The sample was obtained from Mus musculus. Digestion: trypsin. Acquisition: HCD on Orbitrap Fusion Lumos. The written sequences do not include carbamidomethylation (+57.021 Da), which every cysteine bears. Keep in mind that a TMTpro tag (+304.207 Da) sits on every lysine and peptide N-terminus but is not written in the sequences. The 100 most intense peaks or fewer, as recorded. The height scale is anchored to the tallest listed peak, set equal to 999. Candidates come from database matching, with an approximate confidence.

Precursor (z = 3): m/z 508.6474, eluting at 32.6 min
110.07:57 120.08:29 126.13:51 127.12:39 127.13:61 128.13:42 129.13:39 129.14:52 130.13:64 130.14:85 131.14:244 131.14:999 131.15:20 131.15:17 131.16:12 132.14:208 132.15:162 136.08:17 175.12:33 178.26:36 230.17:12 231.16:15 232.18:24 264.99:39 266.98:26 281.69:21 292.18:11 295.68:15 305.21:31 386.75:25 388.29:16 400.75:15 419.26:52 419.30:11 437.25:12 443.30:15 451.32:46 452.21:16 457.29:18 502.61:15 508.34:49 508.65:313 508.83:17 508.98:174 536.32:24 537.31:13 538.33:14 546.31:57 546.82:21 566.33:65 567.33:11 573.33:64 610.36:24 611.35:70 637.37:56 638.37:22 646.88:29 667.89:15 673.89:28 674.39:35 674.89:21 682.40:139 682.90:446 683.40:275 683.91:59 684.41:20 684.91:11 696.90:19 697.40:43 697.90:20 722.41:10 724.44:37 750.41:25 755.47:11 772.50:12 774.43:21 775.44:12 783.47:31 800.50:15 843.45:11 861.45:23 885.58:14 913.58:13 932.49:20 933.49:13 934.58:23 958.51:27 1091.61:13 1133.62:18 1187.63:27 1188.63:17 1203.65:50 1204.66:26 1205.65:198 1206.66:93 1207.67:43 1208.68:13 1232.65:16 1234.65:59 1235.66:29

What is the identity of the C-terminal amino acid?
Lysine [K].

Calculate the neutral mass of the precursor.
It comes to 1522.920 Da, via (m/z − 1.00728) × 3.

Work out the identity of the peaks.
[(451.32, "y_1 +K"), (611.35, "y_2 +C"), (724.44, "y_3 +I"), (934.58, "y_5 +PI"), (231.16, "b_1++ +R"), (295.68, "b_2++ +E"), (800.50, "b_4 +PI"), (400.75, "b_4++"), (913.58, "b_5 +I"), (457.29, "b_5++"), (537.31, "b_6++ +C"), (573.33, "b_2-NH3"), (783.47, "b_4-NH3"), (772.50, "a_4"), (885.58, "a_5"), (508.65, "precursor+++"), (305.21, "whole tag"), (126.13, "reporter"), (127.12, "reporter"), (127.13, "reporter"), (128.13, "reporter"), (129.13, "reporter"), (129.14, "reporter"), (130.13, "reporter"), (130.14, "reporter"), (131.14, "reporter"), (131.14, "reporter"), (131.15, "reporter"), (132.14, "reporter"), (132.15, "reporter"), (508.98, "precursor+++ isotope")]

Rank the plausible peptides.
- REPIICK (near certain)

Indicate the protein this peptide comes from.
Isocitrate dehydrogenase [NADP], mitochondrial (Idh2, P54071), residues 149 to 155.

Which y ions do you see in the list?
y1, y2, y3 and y5.

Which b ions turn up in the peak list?
b1, b2, b4, b5 and b6.